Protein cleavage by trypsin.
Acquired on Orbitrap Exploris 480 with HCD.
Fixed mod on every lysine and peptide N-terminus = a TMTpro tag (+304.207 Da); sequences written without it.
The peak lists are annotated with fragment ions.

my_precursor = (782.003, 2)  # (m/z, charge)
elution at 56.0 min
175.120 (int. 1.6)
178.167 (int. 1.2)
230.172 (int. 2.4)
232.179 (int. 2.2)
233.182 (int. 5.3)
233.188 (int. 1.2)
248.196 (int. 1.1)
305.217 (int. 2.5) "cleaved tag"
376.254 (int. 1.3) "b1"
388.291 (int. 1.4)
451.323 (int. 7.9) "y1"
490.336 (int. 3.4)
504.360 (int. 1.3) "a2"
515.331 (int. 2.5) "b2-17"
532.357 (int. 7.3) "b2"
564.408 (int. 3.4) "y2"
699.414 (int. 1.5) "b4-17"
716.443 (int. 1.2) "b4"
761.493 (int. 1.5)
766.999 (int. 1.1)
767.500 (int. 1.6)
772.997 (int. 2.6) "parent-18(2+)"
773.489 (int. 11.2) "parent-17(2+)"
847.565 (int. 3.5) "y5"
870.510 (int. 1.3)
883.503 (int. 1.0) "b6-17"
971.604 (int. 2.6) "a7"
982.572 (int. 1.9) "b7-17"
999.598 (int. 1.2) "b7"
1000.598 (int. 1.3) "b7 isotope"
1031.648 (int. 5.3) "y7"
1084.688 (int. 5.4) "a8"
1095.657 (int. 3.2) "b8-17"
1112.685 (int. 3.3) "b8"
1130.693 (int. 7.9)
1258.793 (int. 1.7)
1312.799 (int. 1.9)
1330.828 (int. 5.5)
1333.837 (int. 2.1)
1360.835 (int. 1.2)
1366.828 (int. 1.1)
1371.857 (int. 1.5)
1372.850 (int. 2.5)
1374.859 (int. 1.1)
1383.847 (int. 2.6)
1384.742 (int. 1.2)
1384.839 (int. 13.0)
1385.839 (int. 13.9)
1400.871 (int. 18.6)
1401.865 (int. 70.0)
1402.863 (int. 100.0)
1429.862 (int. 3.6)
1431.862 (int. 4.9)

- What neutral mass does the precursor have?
  Subtract 1.00728 from the m/z and multiply the result by 2: 1561.991 Da.

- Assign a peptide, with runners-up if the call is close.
  ARPSPSVIK (secure, 99%)

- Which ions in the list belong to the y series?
  y1, y2, y5 and y7.

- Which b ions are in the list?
  b1, b2, b4, b7 and b8.